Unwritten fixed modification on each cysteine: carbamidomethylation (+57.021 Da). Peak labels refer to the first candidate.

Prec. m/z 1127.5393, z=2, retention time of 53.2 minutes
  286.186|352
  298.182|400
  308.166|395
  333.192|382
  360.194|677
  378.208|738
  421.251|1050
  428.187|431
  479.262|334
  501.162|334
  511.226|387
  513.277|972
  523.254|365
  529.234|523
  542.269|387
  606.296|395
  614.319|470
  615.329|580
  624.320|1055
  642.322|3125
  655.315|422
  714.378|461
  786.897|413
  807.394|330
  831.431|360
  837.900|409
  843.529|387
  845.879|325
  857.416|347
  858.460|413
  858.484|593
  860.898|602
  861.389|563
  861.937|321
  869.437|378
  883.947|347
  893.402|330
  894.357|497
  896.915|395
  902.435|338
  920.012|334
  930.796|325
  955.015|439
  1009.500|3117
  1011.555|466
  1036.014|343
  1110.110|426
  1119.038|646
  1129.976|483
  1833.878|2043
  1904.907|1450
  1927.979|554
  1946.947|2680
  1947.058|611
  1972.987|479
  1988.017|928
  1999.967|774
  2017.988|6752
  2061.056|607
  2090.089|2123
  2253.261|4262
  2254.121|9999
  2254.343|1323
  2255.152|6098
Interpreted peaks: y3 308.166, y4 421.251, y15++ 857.416, b3 378.208, b5 642.322, b14++ 860.898, b15 1833.878, b16 1946.947, b17 2017.988, b17++ 1009.500, b3-H2O 360.194, b4-H2O 523.254, b5-H2O 624.320, b17-H2O 1999.967, b18-H2O++ 1036.014, parent-NH3++ 1119.038, parent 2254.121, TYY internal 428.187, TYYT internal 529.234
Interpretation: LTYYTPEYETKDTDILAAF
Certainty: 80%
Could also be: none close
Precursor neutral mass: 2253.064 Da

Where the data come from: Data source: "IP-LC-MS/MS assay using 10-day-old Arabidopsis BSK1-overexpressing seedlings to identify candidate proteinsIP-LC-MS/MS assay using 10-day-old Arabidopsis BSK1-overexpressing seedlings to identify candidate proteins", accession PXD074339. The sample was sourced from Arabidopsis thaliana. Conditions of this sample: material: seedlings; time: 10 days; extract: anti-GFP immunoprecipitation. Digestion of the proteins employed trypsin. Which instrument and fragmentation? timsTOF Pro and CID.